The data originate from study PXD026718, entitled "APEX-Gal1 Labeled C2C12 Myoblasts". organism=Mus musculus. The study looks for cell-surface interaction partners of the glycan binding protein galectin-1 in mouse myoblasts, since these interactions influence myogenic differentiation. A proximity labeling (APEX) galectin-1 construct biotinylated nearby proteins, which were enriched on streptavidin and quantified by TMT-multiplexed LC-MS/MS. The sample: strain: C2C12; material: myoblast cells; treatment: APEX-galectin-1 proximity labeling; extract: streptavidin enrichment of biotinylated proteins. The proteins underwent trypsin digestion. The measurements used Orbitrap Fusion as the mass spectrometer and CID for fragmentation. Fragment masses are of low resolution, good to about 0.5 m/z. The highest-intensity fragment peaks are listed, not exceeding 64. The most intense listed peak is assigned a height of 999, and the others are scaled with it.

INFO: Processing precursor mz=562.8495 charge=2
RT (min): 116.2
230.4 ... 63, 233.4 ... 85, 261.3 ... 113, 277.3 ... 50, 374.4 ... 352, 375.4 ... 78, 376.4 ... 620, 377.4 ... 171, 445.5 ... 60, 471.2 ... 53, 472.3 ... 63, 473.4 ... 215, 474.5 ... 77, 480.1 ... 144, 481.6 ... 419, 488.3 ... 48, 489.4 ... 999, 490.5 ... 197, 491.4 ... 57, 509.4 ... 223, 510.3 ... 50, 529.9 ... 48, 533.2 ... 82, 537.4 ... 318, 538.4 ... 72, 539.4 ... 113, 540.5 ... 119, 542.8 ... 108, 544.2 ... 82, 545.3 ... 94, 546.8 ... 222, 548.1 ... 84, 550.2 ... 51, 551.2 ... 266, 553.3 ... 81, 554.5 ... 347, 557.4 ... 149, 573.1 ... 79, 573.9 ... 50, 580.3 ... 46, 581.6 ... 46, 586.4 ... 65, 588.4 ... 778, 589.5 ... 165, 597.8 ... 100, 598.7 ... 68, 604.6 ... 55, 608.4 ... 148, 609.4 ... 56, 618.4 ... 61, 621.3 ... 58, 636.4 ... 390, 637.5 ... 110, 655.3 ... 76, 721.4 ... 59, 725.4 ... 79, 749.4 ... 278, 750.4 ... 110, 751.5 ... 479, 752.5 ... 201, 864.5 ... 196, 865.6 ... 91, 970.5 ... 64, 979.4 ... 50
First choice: YPLYVLK(+229.16)
Est. probability: 99%
Not ruled out: none
Monoisotopic mass: 1123.6844 Da
Intensity explained: 62%
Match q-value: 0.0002
Organism: Mus musculus
Peaks accounted for: 376.4: y1, 489.4: y2, 588.4: y3, 751.5: y4, 864.5: y5, 481.6: y6++, 261.3: b2, 374.4: b3, 537.4: b4, 636.4: b5, 749.4: b6, 618.4: b5-H2O, 233.4: a2, 608.4: a5, 375.4: b3 M+1, 377.4: y1 M+1, 490.5: y2 M+1, 538.4: b4 M+1, 589.5: y3 M+1, 637.5: b5 M+1, 750.4: b6 M+1, 752.5: y4 M+1, 865.6: y5 M+1